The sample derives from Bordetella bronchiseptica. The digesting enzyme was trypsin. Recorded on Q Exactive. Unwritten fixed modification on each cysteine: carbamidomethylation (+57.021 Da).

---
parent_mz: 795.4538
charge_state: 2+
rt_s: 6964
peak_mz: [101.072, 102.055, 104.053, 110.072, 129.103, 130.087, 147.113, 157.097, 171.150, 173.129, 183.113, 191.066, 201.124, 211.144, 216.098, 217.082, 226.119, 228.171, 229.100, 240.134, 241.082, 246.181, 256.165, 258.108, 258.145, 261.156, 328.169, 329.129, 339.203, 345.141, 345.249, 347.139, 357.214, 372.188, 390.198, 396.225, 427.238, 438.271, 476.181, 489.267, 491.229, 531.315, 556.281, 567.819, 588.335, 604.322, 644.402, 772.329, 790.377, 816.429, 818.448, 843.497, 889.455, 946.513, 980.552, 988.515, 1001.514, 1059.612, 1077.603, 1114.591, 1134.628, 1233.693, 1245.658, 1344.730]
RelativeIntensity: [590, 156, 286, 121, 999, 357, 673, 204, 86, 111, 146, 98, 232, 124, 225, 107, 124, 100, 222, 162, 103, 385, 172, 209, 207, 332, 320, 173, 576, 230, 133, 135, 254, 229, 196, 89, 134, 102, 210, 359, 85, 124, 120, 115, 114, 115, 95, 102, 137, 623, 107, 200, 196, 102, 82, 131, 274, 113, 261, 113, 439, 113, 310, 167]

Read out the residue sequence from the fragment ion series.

The uncharged mass of the precursor at m/z 795.4538 (2+) is 1588.893 Da.

From the C-terminus, the y series, with water plus one proton (19.018) as its origin:
y1 147.113: +128.095 = K
y2 246.181: +99.068 = V
y3 345.249: +99.068 = V
y(n) 531.315: +186.066 = possibly W, or A + D, or E + G (order not shown)
y(n) 644.402: +113.087 = L/I
y(n) 843.497: +199.095 = possibly A + Q (order not shown)
y(n) 980.552: +137.055 = H
y(n) 1077.603: +97.051 = P
y(n) 1134.628: +57.025 = G
y(n) 1233.693: +99.065 = V
How far from the last y ion to MH+? 356.21 = a stretch that the mass alone does not identify

b series, reading in from the N-terminus, initial value a proton (1.007):
b(n) 157.097: +156.090 = possibly R, or G + V (order not shown)
b(n) 256.165: +99.068 = V
b(n) 357.214: +101.049 = T
b(n) 818.448: +461.234 = a stretch that the mass alone does not identify
b(n) 946.513: +128.065 = Q
b(n) 1245.658: +299.145 = possibly L/I + W (order not shown)
b(n) 1344.730: +99.072 = V
Going from the last b ion to the whole peptide (MH+ minus water): 227.16 = possibly K + V (order not shown)

b 818.448 plus y 843.497 differs from the neutral mass plus two protons by 71.04 = A

Reading, N- to C-terminus: <gap 156.090>VTVGPHAQL<gap 186.066>VVK (unresolved stretches are given as masses). L stands for leucine or isoleucine, which have the same mass.

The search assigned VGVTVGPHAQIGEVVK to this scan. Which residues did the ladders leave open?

Gap 156.090 -> VG (156.090)
Gap 186.066 -> GE (186.064)
Its calculated mass is 1588.894 Da, and the precursor gives 1588.893.

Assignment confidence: very strong, 99%
Ion assignments: Imm-Q 101.072 | Imm-E 102.055 | Imm-H 110.072 | a2 129.103 | y1-NH3 130.087 | y1 147.113 | b2 157.097 | int. VT-CO 173.129 | int. VT-H2O 183.113 | int. VT 201.124 | a3 228.171 | int. GVT-H2O 240.134 | y2 246.181 | b3 256.165 | int. GVT 258.145 | b4-H2O 339.203 | y3 345.249 | b4 357.214 | b5-H2O 438.271 | y5 531.315 | y11^2 567.819 | int. PHAQIG 604.322 | y6 644.402 | b9 818.448 | y8 843.497 | b10 946.513 | y9 980.552 | y10 1077.603 | y11 1134.628 | y12 1233.693 | b13 1245.658 | b14 1344.730
Another precursor seems to contribute: MSQELGQPMVVENK (2+), giving y2 261.156 | b3 347.139 | y3 390.198 | b4 476.181 | y4 489.267 | y5 588.335 | y7 816.429 | y9 1001.514 | y10 1114.591